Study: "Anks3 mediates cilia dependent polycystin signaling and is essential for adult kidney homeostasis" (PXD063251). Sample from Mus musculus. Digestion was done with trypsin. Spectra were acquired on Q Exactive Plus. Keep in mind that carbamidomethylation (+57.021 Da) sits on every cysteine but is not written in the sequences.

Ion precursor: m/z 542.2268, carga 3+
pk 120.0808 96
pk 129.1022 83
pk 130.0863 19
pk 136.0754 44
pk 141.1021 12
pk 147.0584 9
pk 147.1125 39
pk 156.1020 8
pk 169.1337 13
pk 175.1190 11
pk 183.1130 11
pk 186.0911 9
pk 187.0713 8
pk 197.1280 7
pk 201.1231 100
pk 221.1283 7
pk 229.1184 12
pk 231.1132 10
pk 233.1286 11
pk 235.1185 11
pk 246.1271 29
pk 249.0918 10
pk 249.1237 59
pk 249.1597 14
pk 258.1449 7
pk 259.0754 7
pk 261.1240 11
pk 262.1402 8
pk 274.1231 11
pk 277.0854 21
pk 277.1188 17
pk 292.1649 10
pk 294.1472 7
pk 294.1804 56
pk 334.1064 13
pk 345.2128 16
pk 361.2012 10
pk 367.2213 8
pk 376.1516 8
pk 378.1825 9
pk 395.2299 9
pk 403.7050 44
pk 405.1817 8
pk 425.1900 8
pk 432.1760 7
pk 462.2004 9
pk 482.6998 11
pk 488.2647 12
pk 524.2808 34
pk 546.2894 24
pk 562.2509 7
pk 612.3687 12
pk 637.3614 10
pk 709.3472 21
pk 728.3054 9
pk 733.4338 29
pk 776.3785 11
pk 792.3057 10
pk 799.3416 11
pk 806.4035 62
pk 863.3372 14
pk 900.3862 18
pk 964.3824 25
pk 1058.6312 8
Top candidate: DIM[+15.9949]EGVTADDHMM[+15.9949]K (probable); or DIM[+15.9949]EGVTADDHM[+15.9949]MK (unlikely)
Theoretical neutral mass: 1623.6579 Da | Matched intensity: 34% | Bonds covered: 9 of 13 | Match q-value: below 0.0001 | Residues whose order the peaks leave open: D1-I2, E4-V6
Explained peaks, taking the likeliest candidate:
pk 120.0808 96 unknown
pk 129.1022 83 y1-H2O
pk 130.0863 19 y1-NH3
pk 136.0754 44 unknown
pk 141.1021 12 unknown
pk 147.0584 9 unknown
pk 147.1125 39 y1
pk 156.1020 8 unknown
pk 169.1337 13 unknown
pk 175.1190 11 unknown
pk 183.1130 11 unknown
pk 186.0911 9 unknown
pk 187.0713 8 unknown
pk 197.1280 7 unknown
pk 201.1231 100 a2
pk 221.1283 7 unknown
pk 229.1184 12 b2
pk 231.1132 10 unknown
pk 233.1286 11 unknown
pk 235.1185 11 unknown
pk 246.1271 29 unknown
pk 249.0918 10 unknown
pk 249.1237 59 unknown
pk 249.1597 14 unknown
pk 258.1449 7 GVT internal
pk 259.0754 7 unknown
pk 261.1240 11 unknown
pk 262.1402 8 unknown
pk 274.1231 11 unknown
pk 277.0854 21 unknown
pk 277.1188 17 y2-NH3
pk 292.1649 10 unknown
pk 294.1472 7 y2
pk 294.1804 56 unknown
pk 334.1064 13 M[+15.9949]EG internal
pk 345.2128 16 unknown
pk 361.2012 10 unknown
pk 367.2213 8 unknown
pk 376.1516 8 b3
pk 378.1825 9 unknown
pk 395.2299 9 unknown
pk 403.7050 44 unknown
pk 405.1817 8 unknown
pk 425.1900 8 y3
pk 432.1760 7 y7^2+
pk 462.2004 9 unknown
pk 482.6998 11 y8^2+
pk 488.2647 12 unknown
pk 524.2808 34 unknown
pk 546.2894 24 unknown
pk 562.2509 7 y4
pk 612.3687 12 unknown
pk 637.3614 10 unknown
pk 709.3472 21 unknown
pk 728.3054 9 y6-CH4SO
pk 733.4338 29 unknown
pk 776.3785 11 unknown
pk 792.3057 10 y6
pk 799.3416 11 y7-CH4SO
pk 806.4035 62 unknown
pk 863.3372 14 y7
pk 900.3862 18 y8-CH4SO
pk 964.3824 25 y8
pk 1058.6312 8 unknown